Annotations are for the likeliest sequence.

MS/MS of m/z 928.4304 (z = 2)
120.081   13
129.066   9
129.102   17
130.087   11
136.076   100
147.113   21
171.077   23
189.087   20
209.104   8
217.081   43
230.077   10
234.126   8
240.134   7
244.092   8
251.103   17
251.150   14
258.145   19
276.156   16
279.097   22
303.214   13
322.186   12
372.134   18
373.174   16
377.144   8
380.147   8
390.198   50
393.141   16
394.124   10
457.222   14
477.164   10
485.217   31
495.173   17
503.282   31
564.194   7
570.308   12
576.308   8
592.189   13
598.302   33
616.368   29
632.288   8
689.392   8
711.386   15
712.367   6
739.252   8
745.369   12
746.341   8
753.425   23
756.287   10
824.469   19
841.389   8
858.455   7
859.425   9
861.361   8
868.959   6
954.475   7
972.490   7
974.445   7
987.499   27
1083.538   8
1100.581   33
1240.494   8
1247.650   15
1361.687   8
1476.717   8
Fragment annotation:
mz,ion
147.113,y1+ +K
276.156,y2+ +E
390.198,y3+ +N
503.282,y4+ +I
616.368,y5+ +L
753.425,y6+ +H
824.469,y7+ +A
987.499,y8+ +M[Dioxidation]
1100.581,y9+ +L
1247.650,y10+ +F
1361.687,y11+ +N
1476.717,y12+ +D
217.081,b2+ +TD
380.147,b3+ +Y
495.173,b4+ +D
756.287,b6+ +NF
1240.494,b10+
129.102,y1-H2O+
130.087,y1-NH3+
258.145,y2-H2O+
373.174,y3-NH3+
477.164,b4-H2O+
592.189,b5-NH3+
739.252,b6-NH3+
189.087,a2+
209.104,internal AH
230.077,internal DN
244.092,internal NE
251.103,internal DY-CO
251.150,internal HL
279.097,internal DY
322.186,internal AHL
372.134,internal M[Dioxidation]AH
377.144,internal DNF
393.141,internal YDN
394.124,internal DYD
485.217,internal LM[Dioxidation]AH
120.081,Imm-F
136.076,Imm-Y
Putative IDs:
#1 TDYDNFLM[Dioxidation]AHLINEK (confidence 90%)
Modified residues: dioxidation on M8
Chemical formula: C81H122N20O28S
Calculated mass: 1854.8458 Da
Error: +0.2 ppm
Share of listed intensity explained: 75%
Cleavages seen: 13 of 14

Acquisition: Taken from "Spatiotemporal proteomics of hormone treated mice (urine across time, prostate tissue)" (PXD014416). The biological source of the sample is Mus musculus. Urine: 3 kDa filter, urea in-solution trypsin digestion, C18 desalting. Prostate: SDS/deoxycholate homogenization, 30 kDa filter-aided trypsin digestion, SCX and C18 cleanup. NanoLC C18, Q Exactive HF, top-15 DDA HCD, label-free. Experimental condition: material: urine; treatment: untreated (before hormone pellet); time: 0 weeks. Enzymatic digestion was performed using trypsin. The spectra were recorded with HCD fragmentation.